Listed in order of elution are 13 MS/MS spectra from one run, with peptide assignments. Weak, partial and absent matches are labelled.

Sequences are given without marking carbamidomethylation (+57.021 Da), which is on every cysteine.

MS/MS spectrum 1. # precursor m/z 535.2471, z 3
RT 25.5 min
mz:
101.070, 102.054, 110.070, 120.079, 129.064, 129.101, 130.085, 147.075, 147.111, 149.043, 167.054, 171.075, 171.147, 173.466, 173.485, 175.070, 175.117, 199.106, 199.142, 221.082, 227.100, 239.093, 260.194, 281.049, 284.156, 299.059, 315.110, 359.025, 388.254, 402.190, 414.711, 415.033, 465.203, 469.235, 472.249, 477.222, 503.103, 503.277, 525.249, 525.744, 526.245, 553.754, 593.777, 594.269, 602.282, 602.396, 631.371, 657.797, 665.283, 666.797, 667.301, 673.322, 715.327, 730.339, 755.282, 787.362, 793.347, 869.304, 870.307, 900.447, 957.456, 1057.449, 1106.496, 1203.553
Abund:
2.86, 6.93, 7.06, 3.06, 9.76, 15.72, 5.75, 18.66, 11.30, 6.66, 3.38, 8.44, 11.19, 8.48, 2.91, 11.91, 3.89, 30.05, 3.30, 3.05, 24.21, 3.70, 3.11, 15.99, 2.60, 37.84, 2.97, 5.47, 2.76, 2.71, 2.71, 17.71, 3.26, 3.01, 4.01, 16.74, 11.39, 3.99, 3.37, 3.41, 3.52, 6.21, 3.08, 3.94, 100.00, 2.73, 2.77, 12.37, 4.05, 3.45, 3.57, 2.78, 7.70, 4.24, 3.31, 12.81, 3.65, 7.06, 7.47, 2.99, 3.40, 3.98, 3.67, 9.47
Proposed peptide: SSPEPGCEEKDQIK (99%)
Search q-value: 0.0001
Order taken from the database: C7-E9
Marked peaks: 101.07 Imm-Q, 102.05 Imm-E, 129.10 y1-H2O, 130.09 y1-NH3, 147.08 a2, 147.11 y1, 175.07 b2, 260.19 y2, 315.11 internal PGC, 388.25 y3, 477.22 y12³⁺, 503.28 y4, 525.25 y8²⁺, 553.75 y9²⁺, 602.28 y10²⁺, 631.37 y5, 657.80 y11-H2O²⁺, 666.80 y11²⁺, 667.30 y11²⁺ isotope, 715.33 y12²⁺, 1106.50 y9, 1203.55 y10

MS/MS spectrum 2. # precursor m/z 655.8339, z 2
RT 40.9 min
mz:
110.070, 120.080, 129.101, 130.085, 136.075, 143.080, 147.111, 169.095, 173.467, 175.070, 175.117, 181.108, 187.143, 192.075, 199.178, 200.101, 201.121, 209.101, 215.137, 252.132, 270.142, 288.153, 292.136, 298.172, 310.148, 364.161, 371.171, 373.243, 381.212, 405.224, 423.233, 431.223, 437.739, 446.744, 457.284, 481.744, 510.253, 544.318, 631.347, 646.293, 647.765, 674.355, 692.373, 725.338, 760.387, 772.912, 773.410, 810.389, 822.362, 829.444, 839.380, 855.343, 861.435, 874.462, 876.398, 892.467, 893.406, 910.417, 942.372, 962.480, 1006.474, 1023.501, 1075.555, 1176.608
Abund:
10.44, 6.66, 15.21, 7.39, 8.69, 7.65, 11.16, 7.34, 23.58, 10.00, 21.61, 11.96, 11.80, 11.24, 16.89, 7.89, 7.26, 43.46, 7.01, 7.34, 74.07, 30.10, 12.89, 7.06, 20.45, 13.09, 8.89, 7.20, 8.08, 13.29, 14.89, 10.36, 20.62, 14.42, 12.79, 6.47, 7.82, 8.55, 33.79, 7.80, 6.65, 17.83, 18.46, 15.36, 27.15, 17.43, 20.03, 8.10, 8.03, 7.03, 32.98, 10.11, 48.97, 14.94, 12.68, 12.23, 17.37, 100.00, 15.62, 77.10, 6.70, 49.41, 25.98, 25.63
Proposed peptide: SSIIANSQEAYK (99%)
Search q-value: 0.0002
Order taken from the database: S7-Q8, A10-Y11
Marked peaks: 129.10 y1-H2O, 130.09 y1-NH3, 136.08 Imm-Y, 147.11 y1, 175.07 b2, 270.14 b3-H2O, 288.15 b3, 381.21 y3, 510.25 y4, 725.34 y6, 822.36 y7-NH3, 839.38 y7, 910.42 y8, 1006.47 y9-NH3, 1023.50 y9

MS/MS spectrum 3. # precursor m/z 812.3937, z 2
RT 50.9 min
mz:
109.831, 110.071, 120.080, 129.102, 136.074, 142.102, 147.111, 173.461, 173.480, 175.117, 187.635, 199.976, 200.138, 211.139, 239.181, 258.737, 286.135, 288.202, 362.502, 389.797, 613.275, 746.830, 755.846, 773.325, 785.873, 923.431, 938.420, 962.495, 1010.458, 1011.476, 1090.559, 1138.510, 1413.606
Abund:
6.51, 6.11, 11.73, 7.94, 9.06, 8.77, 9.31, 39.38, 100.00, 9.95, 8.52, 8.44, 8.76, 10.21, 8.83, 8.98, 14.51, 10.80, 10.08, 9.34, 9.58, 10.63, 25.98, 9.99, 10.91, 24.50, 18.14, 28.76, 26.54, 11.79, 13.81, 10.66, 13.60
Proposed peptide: IPSTSQSPVNMGYSR (90%)
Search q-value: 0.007
Order taken from the database: S3-S5, P8-N10, M11-S14
Marked peaks: 136.07 Imm-Y, 175.12 y1, 211.14 b2, 286.14 internal PST, 613.28 y5, 746.83 y14-H2O²⁺, 755.85 y14²⁺, 923.43 y8, 1010.46 y9, 1138.51 y10, 1413.61 y13

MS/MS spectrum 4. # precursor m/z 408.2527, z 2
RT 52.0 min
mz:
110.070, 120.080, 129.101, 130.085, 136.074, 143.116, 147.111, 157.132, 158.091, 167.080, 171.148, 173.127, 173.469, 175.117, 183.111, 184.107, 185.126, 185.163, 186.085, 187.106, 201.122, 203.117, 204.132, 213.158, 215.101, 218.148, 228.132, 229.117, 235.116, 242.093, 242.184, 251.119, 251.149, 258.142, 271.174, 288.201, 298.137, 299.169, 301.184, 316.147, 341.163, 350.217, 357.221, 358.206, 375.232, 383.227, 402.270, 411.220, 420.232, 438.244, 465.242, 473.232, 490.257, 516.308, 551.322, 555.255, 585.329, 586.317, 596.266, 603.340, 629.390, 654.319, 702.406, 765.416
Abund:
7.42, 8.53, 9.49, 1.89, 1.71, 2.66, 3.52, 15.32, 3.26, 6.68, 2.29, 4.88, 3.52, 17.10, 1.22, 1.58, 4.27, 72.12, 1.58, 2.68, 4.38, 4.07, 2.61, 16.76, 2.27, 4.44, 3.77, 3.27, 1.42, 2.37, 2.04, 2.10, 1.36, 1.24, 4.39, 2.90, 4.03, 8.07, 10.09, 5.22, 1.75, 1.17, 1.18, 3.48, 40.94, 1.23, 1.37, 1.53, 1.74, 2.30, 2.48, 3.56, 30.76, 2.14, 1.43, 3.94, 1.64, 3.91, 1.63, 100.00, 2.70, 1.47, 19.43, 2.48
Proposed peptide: LVIDSIR (98%)
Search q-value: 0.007
Order taken from the database: none
Marked peaks: 158.09 y1-NH3, 173.13 internal SI-CO, 175.12 y1, 183.11 internal SI-H2O, 185.16 a2, 201.12 internal SI, 213.16 b2, 229.12 internal ID, 271.17 y2-NH3, 288.20 y2, 298.14 internal IDS-H2O, 316.15 internal IDS, 357.22 y3-H2O, 358.21 y3-NH3, 375.23 y3, 473.23 y4-NH3, 490.26 y4, 585.33 y5-H2O, 586.32 y5-NH3, 603.34 y5, 702.41 y6
Probable co-eluting peptide: QMVVDVLHPGK [z=3] - 147.11 y1, 204.13 y2, 301.18 y3, 438.24 y4, 551.32 y5, 765.42 y7

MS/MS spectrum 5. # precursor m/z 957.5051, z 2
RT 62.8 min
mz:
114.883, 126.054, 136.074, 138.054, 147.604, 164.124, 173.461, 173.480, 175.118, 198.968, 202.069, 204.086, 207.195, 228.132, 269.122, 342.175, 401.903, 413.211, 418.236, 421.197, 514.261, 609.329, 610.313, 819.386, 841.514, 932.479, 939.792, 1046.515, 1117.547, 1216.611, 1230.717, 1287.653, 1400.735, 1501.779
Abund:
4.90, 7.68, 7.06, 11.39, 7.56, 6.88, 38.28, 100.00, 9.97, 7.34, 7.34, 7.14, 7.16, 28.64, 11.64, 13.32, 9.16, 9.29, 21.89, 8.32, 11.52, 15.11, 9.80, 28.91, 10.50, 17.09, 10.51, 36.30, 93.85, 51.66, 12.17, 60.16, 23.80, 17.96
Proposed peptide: VQNATLAVANITNADAATR (99%)
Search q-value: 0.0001
Organism: Labeo rohita
Order taken from the database: V1-Q2, T12-D15, A16-T18
Marked peaks: 175.12 y1, 228.13 b2, 342.18 b3, 413.21 b4, 418.24 y4, 514.26 b5, 609.33 b6-H2O, 610.31 b6-NH3, 819.39 y8, 932.48 y9, 1046.52 y10, 1117.55 y11, 1216.61 y12, 1287.65 y13, 1400.74 y14, 1501.78 y15

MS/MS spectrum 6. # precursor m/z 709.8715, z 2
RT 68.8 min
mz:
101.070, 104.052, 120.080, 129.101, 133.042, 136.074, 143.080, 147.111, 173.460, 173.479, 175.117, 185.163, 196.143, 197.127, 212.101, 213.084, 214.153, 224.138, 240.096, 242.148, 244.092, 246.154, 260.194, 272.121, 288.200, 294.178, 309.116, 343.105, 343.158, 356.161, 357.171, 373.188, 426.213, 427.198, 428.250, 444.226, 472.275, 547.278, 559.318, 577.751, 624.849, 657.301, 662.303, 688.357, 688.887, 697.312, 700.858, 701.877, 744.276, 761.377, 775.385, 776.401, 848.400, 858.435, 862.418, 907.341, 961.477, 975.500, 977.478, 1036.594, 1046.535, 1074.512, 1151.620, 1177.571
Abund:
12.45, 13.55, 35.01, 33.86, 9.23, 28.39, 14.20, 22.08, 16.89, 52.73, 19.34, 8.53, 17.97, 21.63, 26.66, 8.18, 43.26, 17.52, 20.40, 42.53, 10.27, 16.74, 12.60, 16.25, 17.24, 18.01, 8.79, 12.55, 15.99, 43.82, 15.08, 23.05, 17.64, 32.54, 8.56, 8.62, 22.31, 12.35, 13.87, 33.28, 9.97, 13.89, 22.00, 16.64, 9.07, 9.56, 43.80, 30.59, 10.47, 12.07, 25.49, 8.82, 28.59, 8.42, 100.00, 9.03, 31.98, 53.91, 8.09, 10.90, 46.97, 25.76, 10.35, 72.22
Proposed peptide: QLMALSSELAEAR (99%)
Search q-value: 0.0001
Organism: Labeo rohita
Order taken from the database: Q1-L2, L9-E11
Marked peaks: 101.07 a1, 104.05 Imm-M, 175.12 y1, 214.15 a2, 224.14 b2-H2O, 242.15 b2, 246.15 y2, 272.12 internal AEA, 356.16 b3-NH3, 373.19 b3, 426.21 b4-H2O, 427.20 b4-NH3, 444.23 b4, 559.32 y5, 688.36 y6, 700.86 prec-H2O²⁺, 775.39 y7, 862.42 y8, 975.50 y9, 1046.54 y10, 1177.57 y11

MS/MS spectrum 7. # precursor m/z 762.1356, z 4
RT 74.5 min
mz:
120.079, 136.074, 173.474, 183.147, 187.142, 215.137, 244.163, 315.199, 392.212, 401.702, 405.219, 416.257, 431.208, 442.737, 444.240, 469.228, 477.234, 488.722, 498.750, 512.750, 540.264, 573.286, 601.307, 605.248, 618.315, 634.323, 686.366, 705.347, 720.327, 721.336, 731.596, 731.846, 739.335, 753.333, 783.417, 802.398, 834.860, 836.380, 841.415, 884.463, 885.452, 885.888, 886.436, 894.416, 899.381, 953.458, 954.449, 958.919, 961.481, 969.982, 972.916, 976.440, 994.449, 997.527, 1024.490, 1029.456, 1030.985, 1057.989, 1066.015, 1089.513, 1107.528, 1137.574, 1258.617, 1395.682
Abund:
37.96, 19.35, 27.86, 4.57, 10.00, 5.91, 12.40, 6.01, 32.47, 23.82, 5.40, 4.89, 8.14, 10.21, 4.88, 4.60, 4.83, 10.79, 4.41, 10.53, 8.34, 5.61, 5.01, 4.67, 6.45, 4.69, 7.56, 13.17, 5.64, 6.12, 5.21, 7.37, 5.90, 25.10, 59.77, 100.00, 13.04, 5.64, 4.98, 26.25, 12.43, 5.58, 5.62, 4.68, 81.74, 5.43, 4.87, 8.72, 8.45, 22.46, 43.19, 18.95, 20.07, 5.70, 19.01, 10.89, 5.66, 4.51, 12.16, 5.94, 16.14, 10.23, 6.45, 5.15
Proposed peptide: GPHLTQSDGTIPFWIHTGNAIPSSDQIR (90%)
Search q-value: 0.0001
Organism: Labeo rohita
Order taken from the database: G1-L4, T5-Q6, S7-D8, G9-T10, P12-I15, T17-A20, S24-D25, Q26-R28
Marked peaks: 120.08 Imm-F, 401.70 y7²⁺, 405.22 b4, 416.26 y3, 488.72 b10-H2O²⁺, 618.32 y5, 634.32 b6, 705.35 y6, 802.40 y7, 836.38 b8, 961.48 y17-NH3²⁺, 969.98 y17²⁺, 976.44 b10-H2O, 994.45 b10, 1066.02 b20²⁺, 1089.51 b11-H2O, 1107.53 b11, 1258.62 y12, 1395.68 y13

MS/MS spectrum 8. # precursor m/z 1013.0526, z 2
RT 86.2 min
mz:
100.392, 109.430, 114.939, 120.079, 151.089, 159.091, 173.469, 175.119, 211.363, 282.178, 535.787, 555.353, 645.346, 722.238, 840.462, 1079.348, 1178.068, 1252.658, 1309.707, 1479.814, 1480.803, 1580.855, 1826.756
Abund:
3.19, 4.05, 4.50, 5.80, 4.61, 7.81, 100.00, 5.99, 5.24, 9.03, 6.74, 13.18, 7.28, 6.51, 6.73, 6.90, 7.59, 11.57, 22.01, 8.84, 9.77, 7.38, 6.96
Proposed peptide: APLYTGIGPVDESGIPVAIR (90%)
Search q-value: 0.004
Organism: Labeo rohita
Order taken from the database: A1-L3, G6-I7, G8-I15, P16-I19
Marked peaks: 151.09 b2-H2O, 175.12 y1, 282.18 b3, 555.35 y5, 1309.71 y13, 1479.81 y15, 1580.86 y16

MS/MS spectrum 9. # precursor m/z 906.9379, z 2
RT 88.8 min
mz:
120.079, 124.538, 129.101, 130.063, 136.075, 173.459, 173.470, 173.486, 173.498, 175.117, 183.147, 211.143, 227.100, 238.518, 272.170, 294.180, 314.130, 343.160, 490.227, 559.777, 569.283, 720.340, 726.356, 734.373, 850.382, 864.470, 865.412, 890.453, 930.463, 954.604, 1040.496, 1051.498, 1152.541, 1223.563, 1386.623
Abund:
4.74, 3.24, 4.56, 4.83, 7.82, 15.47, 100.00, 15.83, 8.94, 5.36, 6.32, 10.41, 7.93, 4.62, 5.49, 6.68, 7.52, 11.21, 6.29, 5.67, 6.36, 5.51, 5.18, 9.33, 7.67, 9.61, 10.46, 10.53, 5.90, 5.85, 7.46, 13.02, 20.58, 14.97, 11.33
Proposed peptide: LPESYATWMGEIYPR (99%)
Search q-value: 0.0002
Order taken from the database: E3-S4, G10-Y13
Marked peaks: 136.08 Imm-Y, 175.12 y1, 183.15 a2, 211.14 b2, 272.17 y2, 314.13 internal PES, 734.37 y6, 850.38 y14²⁺, 865.41 y7, 1051.50 y8, 1152.54 y9, 1223.56 y10, 1386.62 y11

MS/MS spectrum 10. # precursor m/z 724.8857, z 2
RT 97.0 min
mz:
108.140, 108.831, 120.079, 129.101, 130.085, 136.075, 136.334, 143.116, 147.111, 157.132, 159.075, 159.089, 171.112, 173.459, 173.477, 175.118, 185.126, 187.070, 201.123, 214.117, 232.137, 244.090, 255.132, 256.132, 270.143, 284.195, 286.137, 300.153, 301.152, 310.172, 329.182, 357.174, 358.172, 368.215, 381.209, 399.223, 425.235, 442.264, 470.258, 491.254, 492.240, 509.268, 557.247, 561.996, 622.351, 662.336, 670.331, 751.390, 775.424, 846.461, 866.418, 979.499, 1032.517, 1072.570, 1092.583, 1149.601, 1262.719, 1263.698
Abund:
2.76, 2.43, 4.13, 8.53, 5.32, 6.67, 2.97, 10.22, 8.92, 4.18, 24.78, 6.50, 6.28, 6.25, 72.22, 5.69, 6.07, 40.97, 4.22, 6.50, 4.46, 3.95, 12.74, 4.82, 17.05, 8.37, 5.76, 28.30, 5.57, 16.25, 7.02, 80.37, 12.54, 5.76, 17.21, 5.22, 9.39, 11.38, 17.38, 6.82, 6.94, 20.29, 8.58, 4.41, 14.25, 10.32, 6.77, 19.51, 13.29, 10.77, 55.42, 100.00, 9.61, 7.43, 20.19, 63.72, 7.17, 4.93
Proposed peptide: DALGILDELQAYK (99%)
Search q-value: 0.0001
Order taken from the database: D1-A2
Marked peaks: 129.10 y1-H2O, 130.09 y1-NH3, 136.08 Imm-Y, 143.12 internal LG-CO, 147.11 y1, 157.13 internal AL-CO, 159.08 a2, 171.11 internal LG, 185.13 internal AL, 187.07 b2, 284.20 internal LGI, 300.15 b3, 310.17 y2, 357.17 b4, 381.21 y3, 399.22 internal GILD, 442.26 a5, 470.26 b5, 491.25 y4-H2O, 492.24 y4-NH3, 509.27 y4, 622.35 y5, 751.39 y6, 866.42 y7, 979.50 y8, 1092.58 y9, 1149.60 y10

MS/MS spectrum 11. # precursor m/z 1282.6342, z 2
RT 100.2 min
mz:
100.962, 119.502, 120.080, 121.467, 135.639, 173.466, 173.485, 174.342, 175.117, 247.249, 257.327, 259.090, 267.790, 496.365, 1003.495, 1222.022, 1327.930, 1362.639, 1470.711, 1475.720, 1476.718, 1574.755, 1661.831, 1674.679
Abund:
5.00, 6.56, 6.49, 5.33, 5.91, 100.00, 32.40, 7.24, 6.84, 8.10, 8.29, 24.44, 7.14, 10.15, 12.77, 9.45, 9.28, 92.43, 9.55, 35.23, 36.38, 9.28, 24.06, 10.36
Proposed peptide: EEIFGPVMSVLPFDTEEEVLQR (90%)
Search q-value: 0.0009
Organism: Labeo rohita
Order taken from the database: I3-M8, S9-V10, P12-D14, T15-Q21
Marked peaks: 120.08 Imm-F, 175.12 y1, 259.09 b2, 1003.50 y8, 1362.64 y11, 1475.72 y12, 1476.72 y12 isotope, 1661.83 y14

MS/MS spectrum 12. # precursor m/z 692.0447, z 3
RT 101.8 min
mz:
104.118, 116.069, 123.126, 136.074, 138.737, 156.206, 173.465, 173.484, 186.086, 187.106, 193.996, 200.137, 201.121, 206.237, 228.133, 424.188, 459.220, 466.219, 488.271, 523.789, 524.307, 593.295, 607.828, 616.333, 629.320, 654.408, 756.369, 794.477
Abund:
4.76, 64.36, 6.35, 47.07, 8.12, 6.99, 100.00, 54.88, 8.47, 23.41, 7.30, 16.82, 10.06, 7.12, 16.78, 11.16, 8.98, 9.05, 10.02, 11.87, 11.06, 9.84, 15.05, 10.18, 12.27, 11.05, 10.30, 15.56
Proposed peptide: QVISLLSAYANAVGLGTTQAP (60%)
Marked peaks: 116.07 y1, 136.07 Imm-Y, 187.11 y2, 200.14 a2, 228.13 b2, 524.31 b5-NH3, 616.33 y19³⁺, 654.41 b6, 794.48 b8-H2O

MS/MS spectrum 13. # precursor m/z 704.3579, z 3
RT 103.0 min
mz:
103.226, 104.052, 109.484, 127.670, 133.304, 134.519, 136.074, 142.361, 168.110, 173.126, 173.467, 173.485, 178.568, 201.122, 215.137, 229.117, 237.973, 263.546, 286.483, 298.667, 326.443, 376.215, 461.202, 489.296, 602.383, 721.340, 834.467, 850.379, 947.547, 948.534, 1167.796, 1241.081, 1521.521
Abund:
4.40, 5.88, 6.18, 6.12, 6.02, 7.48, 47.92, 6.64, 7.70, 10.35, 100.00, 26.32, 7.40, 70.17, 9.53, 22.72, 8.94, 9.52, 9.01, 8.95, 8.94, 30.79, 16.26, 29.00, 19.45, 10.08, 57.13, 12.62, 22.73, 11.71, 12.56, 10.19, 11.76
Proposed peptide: DLYSLEEADQLMTLISAAK (90%)
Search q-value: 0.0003
Order taken from the database: D1-L2, Y3-E6, A8-Q10, M12-T13, S16-K19
Marked peaks: 104.05 Imm-M, 136.07 Imm-Y, 201.12 a2, 215.14 internal TL, 229.12 b2, 376.22 y4, 461.20 b4-H2O, 489.30 y5, 602.38 y6, 721.34 b6, 834.47 y8, 850.38 b7, 947.55 y9

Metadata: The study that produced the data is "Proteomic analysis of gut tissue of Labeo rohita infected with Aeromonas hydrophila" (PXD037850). organism=Labeo rohita. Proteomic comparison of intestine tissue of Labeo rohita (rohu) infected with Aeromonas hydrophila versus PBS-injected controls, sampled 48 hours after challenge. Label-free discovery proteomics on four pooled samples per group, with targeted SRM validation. The sample: material: intestine tissue; treatment: vehicle (PBS injection); time: 48 hours post infection. Digestion of the proteins employed trypsin. The peptide ions were fragmented by HCD; the mass spectrometer was Orbitrap Fusion.